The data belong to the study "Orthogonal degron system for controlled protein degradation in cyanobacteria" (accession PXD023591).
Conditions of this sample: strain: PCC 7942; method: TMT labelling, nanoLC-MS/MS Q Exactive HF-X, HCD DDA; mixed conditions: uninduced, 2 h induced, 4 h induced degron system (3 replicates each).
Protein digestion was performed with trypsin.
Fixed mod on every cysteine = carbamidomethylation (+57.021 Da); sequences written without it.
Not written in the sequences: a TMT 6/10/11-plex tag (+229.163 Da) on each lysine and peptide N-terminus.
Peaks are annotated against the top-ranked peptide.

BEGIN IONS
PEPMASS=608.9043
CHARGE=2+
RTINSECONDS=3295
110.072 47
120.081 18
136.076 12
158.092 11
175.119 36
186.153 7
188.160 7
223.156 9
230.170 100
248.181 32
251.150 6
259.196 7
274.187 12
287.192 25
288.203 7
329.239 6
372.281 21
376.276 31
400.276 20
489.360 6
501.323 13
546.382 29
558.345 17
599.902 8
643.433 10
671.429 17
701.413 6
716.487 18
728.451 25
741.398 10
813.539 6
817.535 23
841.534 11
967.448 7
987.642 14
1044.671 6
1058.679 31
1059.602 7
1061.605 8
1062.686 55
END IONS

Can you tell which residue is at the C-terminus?
K, that is, lysine.

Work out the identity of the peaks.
[(376.28, "y1"), (489.36, "y2"), (546.38, "y3"), (716.49, "y5"), (817.54, "y6"), (287.19, "b1"), (400.28, "b2"), (501.32, "b3"), (558.35, "b4"), (671.43, "b5"), (728.45, "b6"), (841.53, "b7"), (259.20, "a1"), (372.28, "a2"), (643.43, "a5"), (813.54, "a7"), (599.90, "p-H2O++"), (230.17, "tag ion")]

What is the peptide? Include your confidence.
GITGLGLK - 99%

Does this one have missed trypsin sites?
None were missed.

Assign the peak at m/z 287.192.
The peak at m/z 287.192 is b1: the first residue (G), charge 1+.

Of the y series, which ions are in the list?
y1, y2, y3, y5 and y6.

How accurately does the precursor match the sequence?
Theory gives m/z 608.9051; the error is then -1.3 ppm.